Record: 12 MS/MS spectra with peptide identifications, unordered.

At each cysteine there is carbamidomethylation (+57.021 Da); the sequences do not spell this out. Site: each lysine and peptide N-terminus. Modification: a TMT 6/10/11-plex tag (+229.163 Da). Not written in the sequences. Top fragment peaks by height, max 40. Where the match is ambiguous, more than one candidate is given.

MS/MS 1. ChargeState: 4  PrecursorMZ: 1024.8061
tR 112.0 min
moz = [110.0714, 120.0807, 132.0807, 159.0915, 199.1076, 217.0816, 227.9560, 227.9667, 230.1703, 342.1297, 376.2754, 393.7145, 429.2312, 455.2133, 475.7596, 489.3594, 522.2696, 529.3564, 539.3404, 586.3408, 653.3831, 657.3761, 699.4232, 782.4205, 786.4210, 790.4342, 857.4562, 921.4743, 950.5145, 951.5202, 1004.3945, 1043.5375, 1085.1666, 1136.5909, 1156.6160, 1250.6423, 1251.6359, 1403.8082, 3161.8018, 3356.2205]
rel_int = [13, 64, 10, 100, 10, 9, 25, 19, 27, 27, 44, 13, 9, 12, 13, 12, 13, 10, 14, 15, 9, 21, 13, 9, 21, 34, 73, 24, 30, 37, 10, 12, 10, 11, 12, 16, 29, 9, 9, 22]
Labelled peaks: {"376.2754": "y1", "489.3594": "y2", "586.3408": "b4", "657.3761": "b5", "786.4210": "b6", "857.4562": "b7", "1043.5375": "b8", "1156.6160": "b9", "790.4342": "y12-NH3++", "217.0816": "int(SE)", "110.0714": "immonium H", "159.0915": "immonium W", "230.1703": "cleaved tag"}
Matches:
* DAAVAEAWLIAQEPYLLSSELGHTIDEVENLIK | fairly high
Mods: only the fixed ones
Share of listed intensity explained: 45%
Neutral mass: 4095.195 Da

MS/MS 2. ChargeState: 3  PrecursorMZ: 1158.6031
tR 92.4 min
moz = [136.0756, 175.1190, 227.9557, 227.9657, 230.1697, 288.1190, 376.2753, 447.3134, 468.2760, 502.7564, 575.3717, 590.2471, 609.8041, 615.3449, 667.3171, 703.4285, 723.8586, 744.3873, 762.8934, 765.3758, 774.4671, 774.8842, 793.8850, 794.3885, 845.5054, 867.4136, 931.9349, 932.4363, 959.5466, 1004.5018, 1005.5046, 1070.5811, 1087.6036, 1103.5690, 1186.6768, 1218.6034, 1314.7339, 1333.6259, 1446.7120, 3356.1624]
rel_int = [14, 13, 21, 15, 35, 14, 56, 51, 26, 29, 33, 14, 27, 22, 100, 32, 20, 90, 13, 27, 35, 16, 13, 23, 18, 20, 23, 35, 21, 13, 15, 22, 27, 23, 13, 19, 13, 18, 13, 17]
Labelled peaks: {"376.2753": "y1", "447.3134": "y2", "575.3717": "y3", "703.4285": "y4", "774.4671": "y5", "845.5054": "y6", "959.5466": "y7", "1087.6036": "y8", "1186.6768": "y9", "1314.7339": "y10", "468.2760": "b2", "615.3449": "b3", "744.3873": "b4", "1004.5018": "b6", "502.7564": "b6++", "1103.5690": "b7", "1218.6034": "b8", "609.8041": "b8++", "1333.6259": "b9", "667.3171": "b9++", "1446.7120": "b10", "723.8586": "b10++", "867.4136": "b13++", "931.9349": "b14++", "1070.5811": "y8-NH3", "765.3758": "b11-H2O++", "793.8850": "b12-H2O++", "288.1190": "int(TGE)", "590.2471": "int(PYVDD)", "136.0756": "immonium Y", "230.1697": "cleaved tag", "794.3885": "b12-H2O++ M+1", "932.4363": "b14++ M+1", "1005.5046": "b6 M+1"}
Matches:
* THFEPYVDDLTGEEILAQVQNAAQQAK | high
Mods: only the fixed ones
Share of listed intensity explained: 91%
Species: Drosophila melanogaster
Neutral mass: 3472.787 Da

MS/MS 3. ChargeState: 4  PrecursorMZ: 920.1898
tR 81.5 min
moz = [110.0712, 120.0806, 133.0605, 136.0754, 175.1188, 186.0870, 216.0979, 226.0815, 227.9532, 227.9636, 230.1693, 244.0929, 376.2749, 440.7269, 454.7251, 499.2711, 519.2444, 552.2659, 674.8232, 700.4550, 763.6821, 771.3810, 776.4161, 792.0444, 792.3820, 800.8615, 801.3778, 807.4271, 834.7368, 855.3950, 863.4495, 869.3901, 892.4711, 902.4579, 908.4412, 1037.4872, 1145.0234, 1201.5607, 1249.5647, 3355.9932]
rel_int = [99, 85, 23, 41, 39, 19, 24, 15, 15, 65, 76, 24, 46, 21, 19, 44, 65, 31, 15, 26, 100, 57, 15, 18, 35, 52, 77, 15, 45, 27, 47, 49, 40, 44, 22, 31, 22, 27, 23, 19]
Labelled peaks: {"133.0605": "y1", "499.2711": "b3", "771.3810": "b6", "908.4412": "b7", "454.7251": "b7++", "1037.4872": "b8", "519.2444": "b8++", "1249.5647": "b10", "674.8232": "b11++", "800.8615": "b13++", "869.3901": "b14++", "1145.0234": "b19++", "763.6821": "b19+++", "1201.5607": "b20++", "801.3778": "b20+++", "186.0870": "int(GQ)", "216.0979": "int(NE-CO)", "226.0815": "int(NE-H2O)", "244.0929": "int(NE)", "552.2659": "int(PPLED)", "110.0712": "immonium H", "120.0806": "immonium F", "230.1693": "cleaved tag"}
Matches:
* GPDSGQHEPDVHDHPPLEDLVLANENENLFN | fairly high
Mods: only the fixed ones
Share of listed intensity explained: 64%
Species: Drosophila melanogaster
Neutral mass: 3676.730 Da

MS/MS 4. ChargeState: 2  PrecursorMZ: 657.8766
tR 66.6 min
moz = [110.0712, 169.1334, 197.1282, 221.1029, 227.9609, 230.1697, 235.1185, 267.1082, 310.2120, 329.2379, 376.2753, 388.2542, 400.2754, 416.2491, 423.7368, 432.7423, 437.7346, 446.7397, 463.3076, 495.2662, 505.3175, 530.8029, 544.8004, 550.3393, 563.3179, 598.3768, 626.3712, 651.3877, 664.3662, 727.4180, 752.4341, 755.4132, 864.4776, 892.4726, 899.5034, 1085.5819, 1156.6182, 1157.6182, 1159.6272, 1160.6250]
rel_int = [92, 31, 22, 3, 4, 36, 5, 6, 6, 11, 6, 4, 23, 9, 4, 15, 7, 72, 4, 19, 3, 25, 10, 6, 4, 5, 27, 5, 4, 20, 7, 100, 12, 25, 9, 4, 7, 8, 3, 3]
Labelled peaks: {"376.2753": "y1", "463.3076": "y2", "550.3393": "y3", "651.3877": "y4", "752.4341": "y5", "899.5034": "y6", "416.2491": "b1", "563.3179": "b2", "664.3662": "b3", "388.2542": "a1", "230.1697": "cleaved tag"}
Matches:
* WFTTSSK | fairly high
Mods: only the fixed ones
Share of listed intensity explained: 14%
Species: Drosophila melanogaster
Neutral mass: 1313.739 Da

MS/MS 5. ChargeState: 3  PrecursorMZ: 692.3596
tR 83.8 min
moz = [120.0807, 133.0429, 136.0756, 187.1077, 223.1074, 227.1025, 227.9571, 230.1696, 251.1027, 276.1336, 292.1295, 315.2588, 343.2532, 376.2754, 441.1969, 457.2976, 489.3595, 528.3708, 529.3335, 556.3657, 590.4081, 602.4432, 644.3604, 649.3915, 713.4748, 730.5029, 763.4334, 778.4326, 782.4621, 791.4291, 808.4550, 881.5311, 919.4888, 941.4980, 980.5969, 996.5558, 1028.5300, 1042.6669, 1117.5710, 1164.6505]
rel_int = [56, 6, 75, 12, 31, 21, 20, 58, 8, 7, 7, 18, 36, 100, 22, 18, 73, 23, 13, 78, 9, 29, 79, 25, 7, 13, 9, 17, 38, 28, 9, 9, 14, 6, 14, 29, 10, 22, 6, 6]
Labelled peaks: {"376.2754": "y1", "489.3595": "y2", "649.3915": "y3", "778.4326": "y4", "941.4980": "y5", "1028.5300": "y6", "343.2532": "b1", "529.3335": "b2", "644.3604": "b3", "791.4291": "b4", "919.4888": "b5", "315.2588": "a1", "763.4334": "a4", "223.1074": "int(SY-CO)", "251.1027": "int(SY)", "276.1336": "int(FQ)", "120.0807": "immonium F", "133.0429": "immonium C(cam)", "136.0756": "immonium Y", "230.1696": "cleaved tag"}
Matches:
* LWDFQQSYECIK | high
Mods: only the fixed ones
Share of listed intensity explained: 63%
Species: Drosophila melanogaster
Neutral mass: 2074.057 Da

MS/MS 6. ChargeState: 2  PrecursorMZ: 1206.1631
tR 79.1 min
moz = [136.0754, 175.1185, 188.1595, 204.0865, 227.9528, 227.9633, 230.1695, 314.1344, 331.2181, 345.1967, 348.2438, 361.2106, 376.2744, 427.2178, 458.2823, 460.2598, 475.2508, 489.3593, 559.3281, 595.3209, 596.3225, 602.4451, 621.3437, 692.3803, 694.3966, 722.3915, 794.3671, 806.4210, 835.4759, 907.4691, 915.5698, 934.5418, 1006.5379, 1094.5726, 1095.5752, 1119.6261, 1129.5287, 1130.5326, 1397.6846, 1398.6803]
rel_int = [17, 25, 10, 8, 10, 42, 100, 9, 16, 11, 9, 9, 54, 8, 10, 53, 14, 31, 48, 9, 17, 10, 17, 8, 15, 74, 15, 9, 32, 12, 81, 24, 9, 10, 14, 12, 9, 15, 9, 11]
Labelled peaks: {"376.2744": "y1", "489.3593": "y2", "602.4451": "y3", "915.5698": "y6", "331.2181": "b1", "460.2598": "b2", "559.3281": "b3", "722.3915": "b4", "835.4759": "b5", "934.5418": "b6", "1094.5726": "b7", "1397.6846": "b10", "694.3966": "a4", "314.1344": "int(PSE)", "427.2178": "int(PSEI)", "136.0754": "immonium Y", "230.1695": "cleaved tag", "1398.6803": "b10 M+1"}
Matches:
* TEVYIVCTDSVPSEILK | high
Mods: only the fixed ones
Share of listed intensity explained: 67%
Neutral mass: 2410.312 Da

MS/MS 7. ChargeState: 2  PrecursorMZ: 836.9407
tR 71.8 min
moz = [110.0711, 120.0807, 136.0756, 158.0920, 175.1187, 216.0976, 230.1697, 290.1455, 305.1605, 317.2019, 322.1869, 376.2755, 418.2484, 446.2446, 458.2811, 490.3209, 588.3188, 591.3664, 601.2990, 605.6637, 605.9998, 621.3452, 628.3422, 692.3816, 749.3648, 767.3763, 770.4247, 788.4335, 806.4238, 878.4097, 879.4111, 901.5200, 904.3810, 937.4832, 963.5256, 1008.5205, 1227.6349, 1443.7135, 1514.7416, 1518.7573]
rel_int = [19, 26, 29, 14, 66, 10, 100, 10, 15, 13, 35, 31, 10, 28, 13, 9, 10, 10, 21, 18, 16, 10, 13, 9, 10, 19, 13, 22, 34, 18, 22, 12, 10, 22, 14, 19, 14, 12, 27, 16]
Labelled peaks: {"175.1187": "y1", "322.1869": "y2", "963.5256": "y9", "1227.6349": "y11", "317.2019": "b1", "446.2446": "b2", "767.3763": "b5", "937.4832": "b7", "1008.5205": "b8", "158.0920": "y1-NH3", "305.1605": "y2-NH3", "749.3648": "b5-H2O", "418.2484": "a2", "120.0807": "immonium F", "136.0756": "immonium Y", "230.1697": "cleaved tag"}
Matches:
* SEYTGLGAITEFR | high
Mods: only the fixed ones
Share of listed intensity explained: 53%
Neutral mass: 1671.867 Da

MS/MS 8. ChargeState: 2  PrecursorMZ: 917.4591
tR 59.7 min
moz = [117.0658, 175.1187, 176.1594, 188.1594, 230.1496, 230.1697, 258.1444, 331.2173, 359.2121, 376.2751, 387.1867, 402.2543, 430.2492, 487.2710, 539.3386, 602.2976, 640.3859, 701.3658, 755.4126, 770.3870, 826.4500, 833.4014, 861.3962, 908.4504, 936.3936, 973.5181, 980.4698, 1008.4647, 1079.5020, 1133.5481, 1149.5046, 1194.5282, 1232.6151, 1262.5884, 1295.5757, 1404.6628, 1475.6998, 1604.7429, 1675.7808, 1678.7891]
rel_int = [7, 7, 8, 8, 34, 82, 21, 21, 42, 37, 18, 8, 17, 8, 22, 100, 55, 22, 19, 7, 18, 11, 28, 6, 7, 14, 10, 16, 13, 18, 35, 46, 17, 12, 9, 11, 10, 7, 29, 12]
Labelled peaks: {"376.2751": "y1", "539.3386": "y2", "640.3859": "y3", "755.4126": "y4", "826.4500": "y5", "973.5181": "y6", "1133.5481": "y7", "1232.6151": "y8", "1404.6628": "y10", "1475.6998": "y11", "359.2121": "b1", "430.2492": "b2", "487.2710": "b3", "602.2976": "b4", "701.3658": "b5", "861.3962": "b6", "1008.4647": "b7", "1079.5020": "b8", "1194.5282": "b9", "1295.5757": "b10", "331.2173": "a1", "402.2543": "a2", "833.4014": "a6", "980.4698": "a7", "908.4504": "precursor-H2O++", "230.1697": "cleaved tag"}
Matches:
* EAGDVCFADTYK | high
Mods: only the fixed ones
Share of listed intensity explained: 76%
Species: Drosophila melanogaster
Neutral mass: 1832.904 Da

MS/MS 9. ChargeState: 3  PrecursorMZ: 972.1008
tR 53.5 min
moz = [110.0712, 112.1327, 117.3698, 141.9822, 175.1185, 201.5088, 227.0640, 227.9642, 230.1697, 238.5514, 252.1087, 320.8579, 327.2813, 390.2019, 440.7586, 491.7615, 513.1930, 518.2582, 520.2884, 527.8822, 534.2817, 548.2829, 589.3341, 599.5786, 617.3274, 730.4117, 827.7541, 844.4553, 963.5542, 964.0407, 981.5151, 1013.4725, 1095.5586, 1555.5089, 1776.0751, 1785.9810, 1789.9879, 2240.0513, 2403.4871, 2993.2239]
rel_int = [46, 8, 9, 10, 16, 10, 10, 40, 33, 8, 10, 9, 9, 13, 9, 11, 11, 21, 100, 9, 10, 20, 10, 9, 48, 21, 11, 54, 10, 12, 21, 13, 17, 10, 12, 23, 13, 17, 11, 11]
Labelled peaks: {"175.1185": "y1", "520.2884": "y4", "1013.4725": "y9", "390.2019": "b1", "518.2582": "b2", "617.3274": "b3", "730.4117": "b4", "844.4553": "b5", "981.5151": "b6", "1095.5586": "b7", "548.2829": "b7++", "589.3341": "a3", "252.1087": "int(NH)", "110.0712": "immonium H", "230.1697": "cleaved tag"}
Matches:
* CQVINHNPSCSCNTGYTGDPFTR | fairly high
Mods: only the fixed ones
Share of listed intensity explained: 59%
Species: Drosophila melanogaster
Neutral mass: 2913.281 Da

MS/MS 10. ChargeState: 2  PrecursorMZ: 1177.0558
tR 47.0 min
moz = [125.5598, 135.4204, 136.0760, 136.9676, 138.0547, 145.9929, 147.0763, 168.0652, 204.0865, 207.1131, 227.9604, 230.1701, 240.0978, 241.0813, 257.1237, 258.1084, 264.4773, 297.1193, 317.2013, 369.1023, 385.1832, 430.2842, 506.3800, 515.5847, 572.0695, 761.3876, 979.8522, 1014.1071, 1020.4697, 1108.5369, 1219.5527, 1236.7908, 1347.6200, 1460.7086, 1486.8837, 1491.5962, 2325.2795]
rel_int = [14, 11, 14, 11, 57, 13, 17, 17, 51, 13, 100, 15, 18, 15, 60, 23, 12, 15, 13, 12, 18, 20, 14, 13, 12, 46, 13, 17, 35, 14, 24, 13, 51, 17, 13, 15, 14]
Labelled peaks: {"147.0763": "y1", "317.2013": "b1", "430.2842": "b2", "761.3876": "b5", "1020.4697": "b8", "1219.5527": "b10", "1347.6200": "b11", "1460.7086": "b12", "257.1237": "y2-H2O", "258.1084": "y2-NH3", "385.1832": "y3-H2O", "136.0760": "immonium Y", "230.1701": "cleaved tag"}
Matches:
* SISEDGSDAQQLAYAGQQQQ | fairly high
Mods: only the fixed ones
Share of listed intensity explained: 42%
Species: Drosophila melanogaster
Neutral mass: 2352.097 Da

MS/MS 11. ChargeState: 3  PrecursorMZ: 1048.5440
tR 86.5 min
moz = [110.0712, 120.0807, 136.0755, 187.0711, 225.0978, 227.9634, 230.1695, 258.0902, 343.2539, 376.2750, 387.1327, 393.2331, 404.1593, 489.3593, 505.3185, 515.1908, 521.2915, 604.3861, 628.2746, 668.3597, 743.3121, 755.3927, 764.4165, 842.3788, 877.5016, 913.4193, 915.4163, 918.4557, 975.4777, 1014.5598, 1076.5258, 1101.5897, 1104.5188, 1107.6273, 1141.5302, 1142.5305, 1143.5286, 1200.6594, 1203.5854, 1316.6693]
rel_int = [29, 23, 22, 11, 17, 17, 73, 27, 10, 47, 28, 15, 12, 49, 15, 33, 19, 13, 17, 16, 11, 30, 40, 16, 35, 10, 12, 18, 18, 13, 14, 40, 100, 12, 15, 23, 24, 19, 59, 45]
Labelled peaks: {"376.2750": "y1", "489.3593": "y2", "604.3861": "y3", "764.4165": "y4", "877.5016": "y5", "1014.5598": "y6", "1101.5897": "y7", "1200.6594": "y8", "393.2331": "b1", "521.2915": "b2", "668.3597": "b3", "755.3927": "b4", "918.4557": "b5", "975.4777": "b6", "1104.5188": "b7", "1203.5854": "b8", "1316.6693": "b9", "1076.5258": "a7", "187.0711": "int(GE)", "225.0978": "int(SH)", "258.0902": "int(PC)", "387.1327": "int(PCE)", "515.1908": "int(PCEQ)", "628.2746": "int(PCEQL)", "110.0712": "immonium H", "120.0807": "immonium F", "136.0755": "immonium Y", "230.1695": "cleaved tag"}
Matches:
* YQFSYGEVIPCEQLVSHLCDIK | fairly high
Mods: only the fixed ones
Share of listed intensity explained: 83%
Species: Drosophila melanogaster
Neutral mass: 3142.610 Da

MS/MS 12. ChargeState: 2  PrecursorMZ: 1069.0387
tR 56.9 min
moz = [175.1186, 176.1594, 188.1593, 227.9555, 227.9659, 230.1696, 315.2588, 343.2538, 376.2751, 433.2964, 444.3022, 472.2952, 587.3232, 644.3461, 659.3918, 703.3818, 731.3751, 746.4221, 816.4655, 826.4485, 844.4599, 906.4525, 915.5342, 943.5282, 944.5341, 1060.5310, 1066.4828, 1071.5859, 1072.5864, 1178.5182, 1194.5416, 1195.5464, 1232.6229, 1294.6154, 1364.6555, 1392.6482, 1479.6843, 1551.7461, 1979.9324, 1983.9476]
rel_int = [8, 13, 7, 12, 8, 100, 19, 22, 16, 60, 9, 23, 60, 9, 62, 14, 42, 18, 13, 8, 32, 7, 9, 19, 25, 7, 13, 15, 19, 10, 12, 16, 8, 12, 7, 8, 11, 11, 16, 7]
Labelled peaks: {"376.2751": "y1", "433.2964": "y2", "659.3918": "y4", "746.4221": "y5", "906.4525": "y6", "1066.4828": "y7", "1194.5416": "y8", "343.2538": "b1", "472.2952": "b2", "587.3232": "b3", "644.3461": "b4", "731.3751": "b5", "844.4599": "b6", "943.5282": "b7", "1071.5859": "b8", "826.4485": "b6-H2O", "315.2588": "a1", "444.3022": "a2", "703.3818": "a5", "816.4655": "a6", "915.5342": "a7", "1060.5310": "precursor-NH3++", "230.1696": "cleaved tag", "1072.5864": "b8 M+1", "1195.5464": "y8 M+1"}
Matches:
* LEDGSLVQCCSPEGK | high
Mods: only the fixed ones
Share of listed intensity explained: 79%
Species: Drosophila melanogaster
Neutral mass: 2136.063 Da

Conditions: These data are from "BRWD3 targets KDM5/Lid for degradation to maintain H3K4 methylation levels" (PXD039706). Sample source (organism): Drosophila melanogaster. Sample details: material: embryos; time: 18-24 h after egg laying; extract: anti-HA immunoprecipitation; mixed conditions: BRWD3-HA IP and Oregon-R control IP, 3 replicates each. Digest: trypsin. Instrument = Orbitrap Fusion; fragmentation = HCD.